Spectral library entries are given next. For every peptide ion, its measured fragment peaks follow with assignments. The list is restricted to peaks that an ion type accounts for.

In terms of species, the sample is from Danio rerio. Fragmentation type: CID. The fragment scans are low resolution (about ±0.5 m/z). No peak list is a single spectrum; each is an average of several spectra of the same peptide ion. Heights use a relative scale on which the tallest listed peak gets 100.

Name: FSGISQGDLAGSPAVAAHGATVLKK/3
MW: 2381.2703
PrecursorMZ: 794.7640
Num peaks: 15
620.20 7 b6+
632.00 9 y13++
675.40 12 y14++
704.00 54 y15++
716.60 8 y7+
739.40 36 y16++
787.00 7 y17-H2O++
789.00 20 precursor-H2O+++
882.00 56 y19++
946.40 15 y20++
976.40 11 b10+
990.00 100 y21++
995.60 7 y10+
1074.60 12 y23++
1118.60 10 b24++ or y24++
Confidence: 99%

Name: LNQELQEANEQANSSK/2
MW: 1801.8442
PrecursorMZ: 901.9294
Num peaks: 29
435.20 29 y4+
436.20 11 y4+ isotope
485.40 10 b4+
506.40 26 y5+
581.40 18 b5-NH3+
598.20 17 b5+
617.40 24 y6-NH3+
634.40 38 y6+
709.40 17 b6-NH3+
726.40 15 b6+
763.40 47 y7+
764.40 12 y7+ isotope
788.40 18 y14++
837.40 14 b7-H2O+
838.40 19 b7-NH3+
855.40 19 b7+
877.40 49 y8+
878.40 31 y8+ isotope
893.40 100 precursor-H2O++
948.60 81 y9+
949.40 46 y9+ isotope
1060.60 15 y10-NH3+
1077.60 77 y10+
1078.60 30 y10+ isotope
1169.80 14 b10+
1187.60 12 y11-H2O+
1205.60 38 y11+
1297.60 15 b11+
1318.80 23 y12+
Confidence: 99%

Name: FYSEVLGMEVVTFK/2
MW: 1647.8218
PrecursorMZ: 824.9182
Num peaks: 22
395.20 53 y3+
494.40 28 y4+
593.40 23 y5+
608.40 19 b5-H2O+
626.20 16 b5+
721.40 19 b6-H2O+
722.40 40 y6+
723.40 16 y6+ isotope
739.40 31 b6+
815.80 46 precursor-H2O++
853.40 30 y7+
854.40 17 y7+ isotope
910.40 100 y8+
911.40 61 y8+ isotope
927.40 20 b8+
1023.60 42 y9+
1024.60 18 y9+ isotope
1056.60 18 b9+
1122.80 17 y10+
1155.60 31 b10+
1156.60 23 b10+ isotope
1254.80 26 b11+
Confidence: 99%